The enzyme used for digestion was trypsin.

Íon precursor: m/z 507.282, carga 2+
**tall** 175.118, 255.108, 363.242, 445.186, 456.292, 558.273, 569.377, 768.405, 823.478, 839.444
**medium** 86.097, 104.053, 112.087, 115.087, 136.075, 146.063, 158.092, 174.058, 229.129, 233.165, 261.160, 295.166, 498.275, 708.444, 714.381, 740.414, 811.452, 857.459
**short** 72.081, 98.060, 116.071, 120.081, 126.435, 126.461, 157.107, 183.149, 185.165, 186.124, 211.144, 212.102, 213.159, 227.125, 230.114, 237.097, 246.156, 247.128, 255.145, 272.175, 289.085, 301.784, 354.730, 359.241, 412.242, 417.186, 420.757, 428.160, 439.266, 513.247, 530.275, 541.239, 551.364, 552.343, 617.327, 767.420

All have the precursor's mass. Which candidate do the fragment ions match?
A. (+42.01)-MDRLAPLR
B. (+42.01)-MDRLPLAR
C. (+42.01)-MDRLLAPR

Answer: B
Match counts for b and y ions: 10 for A, 13 for B and 11 for C.

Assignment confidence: 99%
Explained peaks: [(175.12, "y1"), (456.29, "y4"), (363.24, "y6++"), (558.27, "b4"), (569.38, "y5"), (768.41, "b6"), (839.44, "b7"), (445.19, "b3"), (823.48, "y7-NH3"), (811.45, "a7"), (146.06, "a1"), (86.10, "immonium L/I"), (174.06, "b1"), (158.09, "y1-NH3"), (229.13, "y2-NH3"), (740.41, "a6"), (112.09, "immonium R-NH3"), (104.05, "immonium M"), (498.28, "prec-H2O++"), (428.16, "b3-NH3"), (439.27, "y4-NH3"), (412.24, "y7-NH3++"), (246.16, "y2"), (541.24, "b4-NH3"), (359.24, "y3"), (183.15, "internal LP-CO"), (530.28, "a4"), (420.76, "y7++"), (157.11, "y1-H2O"), (211.14, "internal LP"), (289.09, "b2"), (354.73, "y6-NH3++")]